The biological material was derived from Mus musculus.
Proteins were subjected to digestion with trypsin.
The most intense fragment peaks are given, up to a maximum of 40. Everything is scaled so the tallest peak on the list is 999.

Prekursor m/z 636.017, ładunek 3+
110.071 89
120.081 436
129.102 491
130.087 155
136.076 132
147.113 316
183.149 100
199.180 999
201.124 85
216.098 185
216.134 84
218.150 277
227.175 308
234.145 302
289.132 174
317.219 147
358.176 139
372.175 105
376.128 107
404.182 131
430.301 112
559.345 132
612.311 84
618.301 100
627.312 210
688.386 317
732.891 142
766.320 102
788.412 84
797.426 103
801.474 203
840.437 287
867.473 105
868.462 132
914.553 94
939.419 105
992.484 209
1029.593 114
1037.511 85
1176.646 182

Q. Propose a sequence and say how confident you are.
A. LLSQC(cam)KFDLLEELVAK [99%]

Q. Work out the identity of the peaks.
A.
ion	m/z
a2	199.180
y1-H2O	129.102
imm. F	120.081
y6	688.386
y1	147.113
b2	227.175
y14++	840.437
y2	218.150
b8	992.484
y7	801.474
internal SQ	216.098
y10	1176.646
internal C(cam)K	289.132
y1-NH3	130.087
y3	317.219
y12++	732.891
y5	559.345
y9	1029.593
y4	430.301
internal SQC(cam)	376.128
internal LEE	372.175
y8	914.553
y2-NH3	201.124
y13-NH3++	788.412

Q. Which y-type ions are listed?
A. y1, y2, y3, y4, y5, y6, y7, y8, y9, y10, y12 and y14.

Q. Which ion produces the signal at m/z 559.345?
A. Ion: y5. m/z: 559.345. Corresponds to the last 5 residues (ELVAK), charge 1+.